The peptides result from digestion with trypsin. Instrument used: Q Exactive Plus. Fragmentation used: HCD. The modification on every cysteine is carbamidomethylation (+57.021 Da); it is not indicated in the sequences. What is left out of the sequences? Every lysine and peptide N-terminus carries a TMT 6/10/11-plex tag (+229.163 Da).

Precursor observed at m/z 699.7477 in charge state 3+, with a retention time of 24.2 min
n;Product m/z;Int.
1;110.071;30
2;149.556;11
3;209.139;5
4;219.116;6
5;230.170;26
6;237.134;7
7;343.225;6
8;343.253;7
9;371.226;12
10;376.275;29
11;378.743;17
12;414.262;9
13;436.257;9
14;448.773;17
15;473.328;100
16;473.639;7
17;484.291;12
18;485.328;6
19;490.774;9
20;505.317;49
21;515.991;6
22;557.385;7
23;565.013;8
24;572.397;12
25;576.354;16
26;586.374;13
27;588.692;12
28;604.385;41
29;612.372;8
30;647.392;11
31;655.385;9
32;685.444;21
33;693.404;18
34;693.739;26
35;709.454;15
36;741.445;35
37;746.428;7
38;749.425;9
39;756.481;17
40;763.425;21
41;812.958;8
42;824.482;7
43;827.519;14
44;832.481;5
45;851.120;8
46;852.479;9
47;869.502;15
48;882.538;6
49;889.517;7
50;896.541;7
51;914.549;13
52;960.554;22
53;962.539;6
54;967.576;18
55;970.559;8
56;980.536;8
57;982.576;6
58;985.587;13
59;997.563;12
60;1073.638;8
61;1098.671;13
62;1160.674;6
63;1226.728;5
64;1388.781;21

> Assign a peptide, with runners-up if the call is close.
TIISSTGALSLDHVPK
Confidence: 99%

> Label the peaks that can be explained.
110.071 -> immonium H | 230.170 -> whole tag | 376.275 -> y1 | 473.328 -> y2 | 557.385 -> b3 | 572.397 -> y3 | 693.739 -> p-H2O+++ | 709.454 -> y4 | 763.425 -> b13++ | 812.958 -> b14++ | 824.482 -> y5 | 852.479 -> b15-H2O++ | 889.517 -> b7 | 960.554 -> b8 | 1073.638 -> b9 | 1160.674 -> b10 | 1388.781 -> b12

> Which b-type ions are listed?
b3, b7, b8, b9, b10, b12, b13 and b14.

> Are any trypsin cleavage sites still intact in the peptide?
There are none.